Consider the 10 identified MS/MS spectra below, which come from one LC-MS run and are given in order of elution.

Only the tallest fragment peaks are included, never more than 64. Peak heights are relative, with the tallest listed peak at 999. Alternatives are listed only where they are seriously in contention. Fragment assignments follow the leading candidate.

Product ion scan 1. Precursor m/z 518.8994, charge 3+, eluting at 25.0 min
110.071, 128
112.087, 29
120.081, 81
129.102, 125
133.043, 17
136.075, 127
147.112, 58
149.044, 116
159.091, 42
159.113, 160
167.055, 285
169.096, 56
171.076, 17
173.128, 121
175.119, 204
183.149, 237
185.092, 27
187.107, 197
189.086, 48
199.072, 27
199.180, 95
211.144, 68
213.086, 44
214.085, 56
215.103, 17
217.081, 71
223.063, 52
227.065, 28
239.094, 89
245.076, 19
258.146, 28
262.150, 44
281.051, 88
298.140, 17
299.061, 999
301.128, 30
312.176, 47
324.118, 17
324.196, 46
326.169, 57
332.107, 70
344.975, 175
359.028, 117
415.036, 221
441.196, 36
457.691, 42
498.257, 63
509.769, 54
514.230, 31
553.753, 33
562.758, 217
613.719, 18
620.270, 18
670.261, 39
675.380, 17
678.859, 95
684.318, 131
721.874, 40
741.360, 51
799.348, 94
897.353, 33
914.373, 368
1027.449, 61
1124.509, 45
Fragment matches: 110.07 is immonium H; 112.09 is immonium R-NH3; 159.09 is immonium W; 159.11 is a2; 169.10 is b2-H2O; 175.12 is y1; 187.11 is b2; 298.14 is b3-H2O; 312.18 is y2; 326.17 is DPI internal; 332.11 is SED internal; 441.20 is DPIN[Deamidated] internal; 457.69 is y7 2+; 498.26 is y3; 514.23 is y8 2+; 553.75 is y9-H2O 2+; 562.76 is y9 2+; 620.27 is y10 2+; 684.32 is y5; 799.35 is y6; 897.35 is y7-NH3; 914.37 is y7; 1027.45 is y8; 1124.51 is y9
Sequences that fit:
1. VSEDPIN[Deamidated]DGEWHR, 0.99
PTMs: deamidation on N7 | Calculated monoisotopic mass: 1553.6747 Da | Precursor mass error: +1.1 ppm | Intensity explained: 36% | Residues the ladder does not order: V1-S2, G9-E10

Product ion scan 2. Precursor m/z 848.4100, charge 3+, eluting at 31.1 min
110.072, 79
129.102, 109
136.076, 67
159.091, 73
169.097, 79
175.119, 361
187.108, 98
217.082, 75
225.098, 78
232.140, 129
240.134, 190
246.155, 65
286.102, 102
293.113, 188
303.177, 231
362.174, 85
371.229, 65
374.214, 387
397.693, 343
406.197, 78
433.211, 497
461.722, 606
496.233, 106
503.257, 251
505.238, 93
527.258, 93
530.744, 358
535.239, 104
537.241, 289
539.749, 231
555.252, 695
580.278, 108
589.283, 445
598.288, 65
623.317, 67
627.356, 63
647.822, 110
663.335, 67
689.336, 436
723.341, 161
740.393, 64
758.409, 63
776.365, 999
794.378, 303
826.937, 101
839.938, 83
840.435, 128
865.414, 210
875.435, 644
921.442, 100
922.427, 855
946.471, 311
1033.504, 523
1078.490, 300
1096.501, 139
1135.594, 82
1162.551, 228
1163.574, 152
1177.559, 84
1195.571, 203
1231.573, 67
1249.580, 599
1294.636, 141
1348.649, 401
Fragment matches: 110.07 is immonium H; 159.09 is immonium W; 169.10 is PA internal; 175.12 is y1; 187.11 is SV internal; 217.08 is SE internal; 225.10 is b2; 240.13 is PAA internal; 246.16 is y2; 303.18 is y3; 362.17 is b8 2+; 374.21 is y4; 397.69 is b9 2+; 433.21 is b10 2+; 461.72 is b11 2+; 496.23 is b12-H2O 2+; 503.26 is y5; 505.24 is b12 2+; 527.26 is a6; 537.24 is b6-H2O; 539.75 is b13-H2O 2+; 555.25 is b6; 589.28 is b14-H2O 2+; 598.29 is b14 2+; 647.82 is b15 2+; 689.34 is y6; 723.34 is b8; 776.37 is y7; 794.38 is b9; 865.41 is b10; 875.44 is y8; 946.47 is y9; 1033.50 is y10; 1078.49 is b13-H2O; 1096.50 is b13; 1162.55 is y11; 1177.56 is b14-H2O; 1195.57 is b14; 1231.57 is y12-H2O; 1249.58 is y12; 1294.64 is b15; 1348.65 is y13
Sequences that fit:
1. HSGSSVPAAAGSSVVSESAVSWEAGAR, 0.99
PTMs: none | Calculated monoisotopic mass: 2542.2048 Da | Precursor mass error: +1.3 ppm | Intensity explained: 78% | Residues the ladder does not order: H1-S2, G3-V6, P7-A8
Likely also present: YEIEKIPTTFENGR [z=2] - 232.14 is y2; 293.11 is b2; 406.20 is b3; 535.24 is b4; 663.34 is b5; 921.44 is y8

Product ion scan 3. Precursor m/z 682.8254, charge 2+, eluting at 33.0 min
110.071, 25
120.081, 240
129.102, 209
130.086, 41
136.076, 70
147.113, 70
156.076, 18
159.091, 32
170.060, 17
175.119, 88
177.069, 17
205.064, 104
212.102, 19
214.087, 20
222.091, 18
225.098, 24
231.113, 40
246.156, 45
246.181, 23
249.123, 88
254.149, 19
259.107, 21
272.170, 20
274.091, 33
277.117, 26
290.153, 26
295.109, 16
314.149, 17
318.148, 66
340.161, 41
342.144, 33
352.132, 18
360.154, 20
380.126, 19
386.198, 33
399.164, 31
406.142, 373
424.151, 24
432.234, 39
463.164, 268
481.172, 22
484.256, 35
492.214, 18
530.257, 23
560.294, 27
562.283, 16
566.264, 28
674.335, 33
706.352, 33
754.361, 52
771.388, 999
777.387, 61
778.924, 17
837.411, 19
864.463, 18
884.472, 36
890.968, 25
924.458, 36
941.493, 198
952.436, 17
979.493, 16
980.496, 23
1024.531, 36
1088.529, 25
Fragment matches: 120.08 is immonium F; 159.09 is immonium W; 175.12 is y1; 177.07 is M[Oxidation]G-CO internal; 205.06 is M[Oxidation]G internal; 212.10 is PN internal; 246.16 is y2; 249.12 is a2; 259.11 is b2-H2O; 277.12 is b2; 295.11 is FM[Oxidation] internal; 318.15 is M[Oxidation]GL internal; 340.16 is PNQ internal; 352.13 is FM[Oxidation]G internal; 360.15 is b3-CH4SO; 386.20 is y6 2+; 406.14 is b3-H2O; 424.15 is b3; 432.23 is y3; 463.16 is b4-H2O; 481.17 is b4; 530.26 is b5-CH4SO; 560.29 is y4; 674.34 is y5; 754.36 is y6-NH3; 771.39 is y6; 884.47 is y7; 924.46 is y8-NH3; 941.49 is y8; 1024.53 is y9-CH4SO; 1088.53 is y9
Sequences that fit:
1. EFM[Oxidation]GLPNQWAR, 0.99
PTMs: oxidation on M3 | Calculated monoisotopic mass: 1363.6343 Da | Precursor mass error: +1.4 ppm | Intensity explained: 74% | Residues the ladder does not order: E1-F2

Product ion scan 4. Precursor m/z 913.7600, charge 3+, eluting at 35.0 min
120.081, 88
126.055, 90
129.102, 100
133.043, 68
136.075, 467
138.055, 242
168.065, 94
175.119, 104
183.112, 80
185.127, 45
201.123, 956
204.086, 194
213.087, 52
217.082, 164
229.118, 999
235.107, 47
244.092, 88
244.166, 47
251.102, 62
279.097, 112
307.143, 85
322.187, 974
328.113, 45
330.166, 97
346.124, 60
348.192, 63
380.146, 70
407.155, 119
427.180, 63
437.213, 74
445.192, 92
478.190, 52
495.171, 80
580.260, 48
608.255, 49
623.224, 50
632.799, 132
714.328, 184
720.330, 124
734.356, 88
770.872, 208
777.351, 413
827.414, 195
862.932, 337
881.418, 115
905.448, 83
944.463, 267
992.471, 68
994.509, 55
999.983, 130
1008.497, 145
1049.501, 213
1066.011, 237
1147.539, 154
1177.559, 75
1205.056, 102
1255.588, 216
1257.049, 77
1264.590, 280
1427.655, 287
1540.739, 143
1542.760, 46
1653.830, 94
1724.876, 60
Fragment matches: 120.08 is immonium F; 136.08 is immonium Y; 175.12 is y1; 185.13 is AL internal; 201.12 is a2; 217.08 is TD internal; 229.12 is b2; 235.11 is YA internal; 244.09 is DQ internal; 251.10 is YS internal; 279.10 is DY internal; 322.19 is y2; 328.11 is ETD-H2O internal; 330.17 is b3; 346.12 is ETD internal; 348.19 is YAL internal; 380.15 is TDY internal; 407.16 is YDQ internal; 427.18 is b4-H2O; 437.21 is y3; 445.19 is b4; 478.19 is DQYA internal; 495.17 is TDYD internal; 580.26 is a5; 608.26 is b5; 632.80 is y12 2+; 714.33 is y13 2+; 720.33 is y6; 770.87 is y14 2+; 777.35 is y7; 827.41 is y15 2+; 862.93 is y16 2+; 905.45 is y8; 944.46 is y17 2+; 992.47 is y9; 999.98 is y18-NH3 2+; 1008.50 is y18 2+; 1049.50 is y10; 1066.01 is y19 2+; 1147.54 is y20 2+; 1177.56 is y11; 1205.06 is y21 2+; 1264.59 is y12; 1427.66 is y13; 1540.74 is y14; 1653.83 is y15
Sequences that fit:
1. VETDYDQYALLYSQGSKGPGEDFR selected as M+1, 0.90
PTMs: none | Calculated monoisotopic mass: 2737.2508 Da | Intensity explained: 83% | Residues the ladder does not order: V1-E2, P19-E21

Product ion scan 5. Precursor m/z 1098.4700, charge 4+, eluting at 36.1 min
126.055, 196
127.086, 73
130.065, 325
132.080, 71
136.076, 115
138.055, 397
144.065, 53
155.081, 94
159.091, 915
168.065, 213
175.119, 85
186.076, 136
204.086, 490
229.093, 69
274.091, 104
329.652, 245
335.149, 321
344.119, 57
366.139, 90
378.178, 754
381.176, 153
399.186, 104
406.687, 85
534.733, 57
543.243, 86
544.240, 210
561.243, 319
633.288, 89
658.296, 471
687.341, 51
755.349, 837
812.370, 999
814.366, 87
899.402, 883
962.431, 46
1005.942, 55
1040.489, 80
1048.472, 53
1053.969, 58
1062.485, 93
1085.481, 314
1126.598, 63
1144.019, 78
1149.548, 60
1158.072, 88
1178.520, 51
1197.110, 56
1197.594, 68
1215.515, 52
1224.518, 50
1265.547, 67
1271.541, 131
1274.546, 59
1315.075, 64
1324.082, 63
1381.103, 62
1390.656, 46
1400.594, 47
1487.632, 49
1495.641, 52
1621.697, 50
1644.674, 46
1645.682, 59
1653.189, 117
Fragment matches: 127.09 is GP-CO internal; 136.08 is immonium Y; 155.08 is GP internal; 159.09 is immonium W; 175.12 is y1; 229.09 is NN internal; 329.65 is y5 2+; 335.15 is y2; 344.12 is NND internal; 378.18 is y6 2+; 399.19 is b4-NH3; 406.69 is y7 2+; 534.73 is y9-NH3 2+; 543.24 is y9 2+; 561.24 is y4; 633.29 is b6-NH3; 658.30 is y5; 755.35 is y6; 812.37 is y7; 899.40 is y8; 1085.48 is y9; 1271.54 is y11; 1400.59 is y12; 1487.63 is b26-NH3 2+
Sequences that fit:
1. QSVTYAC[Carbamidomethyl]NKGFTMIGEHSIYC[Carbamidomethyl]TVNNDEGEWSGPPPEC[Carbamidomethyl]R, 0.90
PTMs: carbamidomethylation on C7, carbamidomethylation on C21 and carbamidomethylation on C37 | Calculated monoisotopic mass: 4389.8824 Da | Precursor mass error: -7.2 ppm | Intensity explained: 63% | Residues the ladder does not order: Q1-D26, G28-E29, P35-E36

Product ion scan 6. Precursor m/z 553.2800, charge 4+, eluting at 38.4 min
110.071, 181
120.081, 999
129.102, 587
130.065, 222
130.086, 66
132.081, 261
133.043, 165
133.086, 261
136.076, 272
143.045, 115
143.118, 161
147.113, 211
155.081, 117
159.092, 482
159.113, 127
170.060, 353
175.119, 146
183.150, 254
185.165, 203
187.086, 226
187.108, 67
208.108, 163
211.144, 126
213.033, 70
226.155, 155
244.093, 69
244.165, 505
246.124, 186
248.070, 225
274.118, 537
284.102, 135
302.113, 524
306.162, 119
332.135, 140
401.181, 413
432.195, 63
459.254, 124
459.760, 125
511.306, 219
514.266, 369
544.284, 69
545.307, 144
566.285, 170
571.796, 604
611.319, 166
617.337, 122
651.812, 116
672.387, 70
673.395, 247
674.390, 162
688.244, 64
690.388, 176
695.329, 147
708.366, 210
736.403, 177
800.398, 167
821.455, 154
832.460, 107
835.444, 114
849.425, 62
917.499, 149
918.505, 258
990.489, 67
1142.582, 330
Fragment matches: 120.08 is immonium F; 129.10 is y1-H2O; 130.09 is y1-NH3; 133.04 is immonium C(cam); 147.11 is y1; 155.08 is GP internal; 159.09 is immonium W; 183.15 is IP-CO internal; 211.14 is IP internal; 226.16 is y2-H2O; 244.09 is EN internal; 244.17 is y2; 248.07 is SC[Carbamidomethyl] internal; 274.12 is a2; 284.10 is b2-H2O; 302.11 is b2; 306.16 is y8 3+; 401.18 is b3; 514.27 is b4; 545.31 is y5; 566.29 is y15 3+; 571.80 is y10 2+; 611.32 is b5; 651.81 is y11 2+; 673.40 is y6; 695.33 is y12 2+; 708.37 is b6; 800.40 is y14 2+; 821.46 is b7; 1142.58 is y10
Sequences that fit:
1. DWVIPPISC[Carbamidomethyl]PENEKGPFPK, 0.99
PTMs: carbamidomethylation on C9 | Calculated monoisotopic mass: 2209.0878 Da | Precursor mass error: +1.4 ppm | Intensity explained: 62% | Residues the ladder does not order: D1-W2, P10-E11, N12-E13, G15-F17

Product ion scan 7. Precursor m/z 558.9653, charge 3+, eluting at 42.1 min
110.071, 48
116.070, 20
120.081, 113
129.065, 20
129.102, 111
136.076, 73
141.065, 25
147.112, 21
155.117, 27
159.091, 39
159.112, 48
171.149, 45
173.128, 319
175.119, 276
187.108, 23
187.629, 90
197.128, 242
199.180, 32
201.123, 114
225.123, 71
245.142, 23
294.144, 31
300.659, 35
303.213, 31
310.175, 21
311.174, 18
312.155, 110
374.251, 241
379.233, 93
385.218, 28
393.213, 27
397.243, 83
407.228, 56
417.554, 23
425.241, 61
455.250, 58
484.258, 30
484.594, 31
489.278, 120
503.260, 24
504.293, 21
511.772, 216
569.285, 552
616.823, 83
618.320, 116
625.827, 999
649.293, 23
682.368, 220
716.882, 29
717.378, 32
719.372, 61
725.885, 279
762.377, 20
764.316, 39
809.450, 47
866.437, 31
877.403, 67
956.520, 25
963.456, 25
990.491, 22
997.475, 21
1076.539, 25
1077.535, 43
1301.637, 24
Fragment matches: 120.08 is immonium F; 173.13 is LS-CO internal; 175.12 is y1; 187.63 is y3 2+; 197.13 is a2; 201.12 is LS internal; 225.12 is b2; 245.14 is y4 2+; 294.14 is b3-H2O; 300.66 is y5-H2O 2+; 303.21 is y2; 312.16 is b3; 374.25 is y3; 385.22 is LDR internal; 397.24 is a4; 407.23 is b4-H2O; 425.24 is b4; 455.25 is y11 3+; 484.26 is y12 3+; 484.59 is y12 3+ 13C; 489.28 is y4; 503.26 is y8-NH3 2+; 511.77 is y8 2+; 569.29 is y9 2+; 616.82 is y10-H2O 2+; 618.32 is y5; 625.83 is y10 2+; 682.37 is y11 2+; 716.88 is y12-H2O 2+; 717.38 is y12-NH3 2+; 719.37 is y6; 725.89 is y12 2+; 809.45 is b7; 866.44 is y7; 956.52 is b8; 1301.64 is b11
Sequences that fit:
1. [Gln->pyro-Glu]-QLSLLDRFTEDAKR, 0.99
PTMs: cyclisation to pyroglutamate on the N-terminus | Calculated monoisotopic mass: 1673.8737 Da | Precursor mass error: +0.2 ppm | Intensity explained: 83% | Residues the ladder does not order: Q1-L2

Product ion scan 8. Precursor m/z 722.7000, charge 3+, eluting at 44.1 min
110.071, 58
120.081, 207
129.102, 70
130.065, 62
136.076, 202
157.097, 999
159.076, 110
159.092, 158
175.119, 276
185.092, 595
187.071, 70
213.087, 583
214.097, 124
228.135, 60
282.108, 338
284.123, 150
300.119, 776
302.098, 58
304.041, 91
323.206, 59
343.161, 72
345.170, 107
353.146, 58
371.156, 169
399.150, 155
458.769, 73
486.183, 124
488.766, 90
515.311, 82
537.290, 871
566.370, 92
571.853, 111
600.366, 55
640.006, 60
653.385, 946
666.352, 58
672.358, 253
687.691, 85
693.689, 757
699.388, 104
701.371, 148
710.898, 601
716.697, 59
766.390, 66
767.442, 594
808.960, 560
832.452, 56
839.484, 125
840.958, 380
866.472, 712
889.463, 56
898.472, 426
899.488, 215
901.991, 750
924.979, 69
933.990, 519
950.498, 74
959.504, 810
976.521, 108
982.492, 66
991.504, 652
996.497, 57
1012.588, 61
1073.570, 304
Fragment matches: 136.08 is immonium Y; 157.10 is a2; 159.08 is DA-CO internal; 175.12 is y1; 185.09 is b2; 187.07 is DA internal; 213.09 is PD internal; 282.11 is b3-H2O; 284.12 is PDA internal; 300.12 is b3; 302.10 is DAD internal; 343.16 is a4; 353.15 is b4-H2O; 371.16 is b4; 399.15 is PDAD internal; 458.77 is y8 2+; 486.18 is b5; 515.31 is y9 2+; 571.85 is y10 2+; 653.39 is y11 2+; 693.69 is y18 3+; 699.39 is y6-NH3; 701.37 is precursor-CH4SO 3+; 710.90 is y12 2+; 716.70 is precursor-H2O 3+; 767.44 is y13 2+; 808.96 is y14-CH4SO 2+; 832.45 is y14-NH3 2+; 840.96 is y14 2+; 866.47 is y15-CH4SO 2+; 889.46 is y15-H2O 2+; 898.47 is y15 2+; 901.99 is y16-CH4SO 2+; 924.98 is y16-H2O 2+; 933.99 is y16 2+; 959.50 is y17-CH4SO 2+; 982.49 is y17-H2O 2+; 991.50 is y17 2+; 996.50 is b18 2+; 1012.59 is y9-NH3
Sequences that fit:
1. SPDADM[Oxidation]LDYLLSLGQISRR, 0.99
PTMs: oxidation on M6 | Calculated monoisotopic mass: 2165.0787 Da | Precursor mass error: -0.2 ppm | Intensity explained: 79% | Residues the ladder does not order: S12-R18

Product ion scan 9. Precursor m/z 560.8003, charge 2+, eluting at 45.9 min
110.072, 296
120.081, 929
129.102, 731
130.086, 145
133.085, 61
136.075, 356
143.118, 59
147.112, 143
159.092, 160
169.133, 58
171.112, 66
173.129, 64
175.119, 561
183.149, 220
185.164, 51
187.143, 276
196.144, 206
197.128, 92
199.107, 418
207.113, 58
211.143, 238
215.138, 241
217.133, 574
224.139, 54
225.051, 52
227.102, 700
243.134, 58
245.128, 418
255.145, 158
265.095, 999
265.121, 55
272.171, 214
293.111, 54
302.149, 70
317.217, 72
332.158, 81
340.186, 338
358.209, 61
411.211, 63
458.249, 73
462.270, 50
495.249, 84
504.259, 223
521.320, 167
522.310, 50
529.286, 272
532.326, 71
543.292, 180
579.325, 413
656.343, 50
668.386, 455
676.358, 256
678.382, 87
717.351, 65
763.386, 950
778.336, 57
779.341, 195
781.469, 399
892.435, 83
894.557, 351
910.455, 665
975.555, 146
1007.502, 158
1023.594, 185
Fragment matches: 120.08 is immonium F; 159.09 is immonium W; 175.12 is y1; 183.15 is a2; 211.14 is b2; 255.15 is y2-NH3; 272.17 is y2; 332.16 is PFS internal; 358.21 is b3; 458.25 is y3; 495.25 is y8-H2O 2+; 504.26 is y8 2+; 529.29 is y4; 676.36 is y5; 763.39 is y6; 892.44 is y7-H2O; 910.46 is y7; 1007.50 is y8
Sequences that fit:
1. LPFSFAWPR, 0.99
PTMs: none | Calculated monoisotopic mass: 1119.5866 Da | Precursor mass error: -0.4 ppm | Intensity explained: 36% | Residues the ladder does not order: none

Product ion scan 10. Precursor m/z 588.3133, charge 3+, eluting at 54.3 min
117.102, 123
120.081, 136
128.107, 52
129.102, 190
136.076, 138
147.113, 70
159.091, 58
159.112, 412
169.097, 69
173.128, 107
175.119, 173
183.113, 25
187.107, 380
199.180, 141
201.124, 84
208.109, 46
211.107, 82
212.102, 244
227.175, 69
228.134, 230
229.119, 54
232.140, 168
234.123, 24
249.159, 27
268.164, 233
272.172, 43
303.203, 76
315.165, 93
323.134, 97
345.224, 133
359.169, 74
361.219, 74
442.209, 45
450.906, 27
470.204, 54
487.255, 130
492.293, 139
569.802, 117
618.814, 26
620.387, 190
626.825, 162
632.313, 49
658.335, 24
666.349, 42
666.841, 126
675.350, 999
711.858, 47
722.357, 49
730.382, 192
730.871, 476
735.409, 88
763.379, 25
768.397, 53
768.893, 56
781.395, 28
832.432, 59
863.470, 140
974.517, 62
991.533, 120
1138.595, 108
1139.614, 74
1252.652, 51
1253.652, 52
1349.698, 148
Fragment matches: 120.08 is immonium F; 159.11 is a2; 169.10 is b2-H2O; 175.12 is y1; 187.11 is b2; 212.10 is PN internal; 228.13 is VQ internal; 232.14 is y2; 268.16 is b3-H2O; 315.17 is SVQ internal; 345.22 is y3; 359.17 is PNF internal; 492.29 is y4; 569.80 is y9 2+; 620.39 is y5; 626.83 is y10 2+; 666.35 is y11-H2O 2+; 666.84 is y11-NH3 2+; 675.35 is y11 2+; 730.38 is y12-H2O 2+; 730.87 is y12-NH3 2+; 735.41 is y6; 832.43 is y14 2+; 863.47 is y7; 991.53 is y8; 1138.60 is y9; 1252.65 is y10; 1253.65 is y10 13C; 1349.70 is y11
Sequences that fit:
1. VSVQPNFQQDKFLGR, 0.99
PTMs: none | Calculated monoisotopic mass: 1761.9162 Da | Precursor mass error: +1.1 ppm | Intensity explained: 70% | Residues the ladder does not order: V3-Q4

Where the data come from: Taxon: Homo sapiens. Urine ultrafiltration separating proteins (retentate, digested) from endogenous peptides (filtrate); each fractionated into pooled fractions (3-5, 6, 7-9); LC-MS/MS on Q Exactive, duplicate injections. Peptides were fragmented with HCD.